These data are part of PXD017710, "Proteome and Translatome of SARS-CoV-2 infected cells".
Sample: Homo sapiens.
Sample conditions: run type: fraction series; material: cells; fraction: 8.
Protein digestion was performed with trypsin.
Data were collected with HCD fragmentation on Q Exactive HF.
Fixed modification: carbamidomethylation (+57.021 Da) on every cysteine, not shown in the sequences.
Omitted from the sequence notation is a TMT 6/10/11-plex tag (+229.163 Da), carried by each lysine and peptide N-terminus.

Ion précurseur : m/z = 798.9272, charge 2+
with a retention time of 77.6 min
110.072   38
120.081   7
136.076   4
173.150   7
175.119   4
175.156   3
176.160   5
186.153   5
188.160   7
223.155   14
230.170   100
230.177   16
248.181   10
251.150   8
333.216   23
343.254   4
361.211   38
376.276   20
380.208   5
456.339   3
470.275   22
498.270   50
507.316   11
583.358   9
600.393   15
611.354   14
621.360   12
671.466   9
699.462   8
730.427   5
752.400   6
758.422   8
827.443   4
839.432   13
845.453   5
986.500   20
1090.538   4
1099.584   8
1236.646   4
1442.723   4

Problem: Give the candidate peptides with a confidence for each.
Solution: MHIFSMNMK - very strong, 99%

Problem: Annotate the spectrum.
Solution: {"110.072": "immonium H", "120.081": "immonium F", "223.155": "int. HI-CO", "230.170": "tag ion", "251.150": "int. HI", "333.216": "a1", "361.211": "b1", "376.276": "y1", "470.275": "a2", "498.270": "b2", "507.316": "y2", "583.358": "a3", "611.354": "b3", "621.360": "y3", "730.427": "a4", "752.400": "y4", "758.422": "b4", "827.443": "b5-H2O", "839.432": "y5", "845.453": "b5", "986.500": "y6", "1090.538": "b7", "1099.584": "y7", "1236.646": "y8"}

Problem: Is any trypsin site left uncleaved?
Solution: The peptide contains none.

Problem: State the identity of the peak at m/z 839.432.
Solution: At m/z 839.432: y5, corresponding to the last 5 residues (SMNMK), charge 1+.

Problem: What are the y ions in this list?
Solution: y1, y2, y3, y4, y5, y6, y7 and y8.